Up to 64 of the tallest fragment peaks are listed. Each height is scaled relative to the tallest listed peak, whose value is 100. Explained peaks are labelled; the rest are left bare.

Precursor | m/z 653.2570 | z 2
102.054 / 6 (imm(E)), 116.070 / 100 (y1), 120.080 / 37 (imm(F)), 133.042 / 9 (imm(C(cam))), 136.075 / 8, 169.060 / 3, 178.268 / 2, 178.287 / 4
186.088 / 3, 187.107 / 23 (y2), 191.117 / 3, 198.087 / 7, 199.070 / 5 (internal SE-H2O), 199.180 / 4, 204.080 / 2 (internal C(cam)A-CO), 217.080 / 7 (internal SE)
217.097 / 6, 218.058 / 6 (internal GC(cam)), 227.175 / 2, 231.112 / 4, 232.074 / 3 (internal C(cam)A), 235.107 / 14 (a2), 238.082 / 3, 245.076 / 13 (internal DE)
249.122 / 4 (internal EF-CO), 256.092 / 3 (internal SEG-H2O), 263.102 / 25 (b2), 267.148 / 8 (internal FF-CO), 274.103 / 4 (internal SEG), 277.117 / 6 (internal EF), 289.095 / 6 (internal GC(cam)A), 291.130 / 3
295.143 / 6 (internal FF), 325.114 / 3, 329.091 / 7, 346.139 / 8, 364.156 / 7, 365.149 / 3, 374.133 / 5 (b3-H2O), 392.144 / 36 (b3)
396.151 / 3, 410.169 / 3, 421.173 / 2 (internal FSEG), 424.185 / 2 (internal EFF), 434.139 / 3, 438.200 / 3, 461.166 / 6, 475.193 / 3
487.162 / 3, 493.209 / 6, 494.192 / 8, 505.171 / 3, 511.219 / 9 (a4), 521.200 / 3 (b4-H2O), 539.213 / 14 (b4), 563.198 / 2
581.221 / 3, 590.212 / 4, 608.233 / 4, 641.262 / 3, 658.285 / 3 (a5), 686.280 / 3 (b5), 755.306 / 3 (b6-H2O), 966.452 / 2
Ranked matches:
1) FDEFFSEGC(cam)AP	99%
Mods: carbamidomethylation on C9 | Chemical formula: C59H76N12O20S | Calculated monoisotopic mass: 1304.5020 Da | Precursor error: -1.9 ppm | Intensity explained: 73% | Cleavages seen: 6 of 10 | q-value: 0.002 | Source protein: Serotransferrin (TF, P02787) | Location: 495-505 | Neutral mass: 1304.499 Da | Specificity: one end was not made by the enzyme

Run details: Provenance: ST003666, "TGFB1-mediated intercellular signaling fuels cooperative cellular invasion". The sample was taken from Homo sapiens. Sample details: material: conditioned medium; strain: leader subpopulation. Protease: trypsin. Run on Thermo Orbitrap Fusion Lumos Tribrid, fragmented with HCD.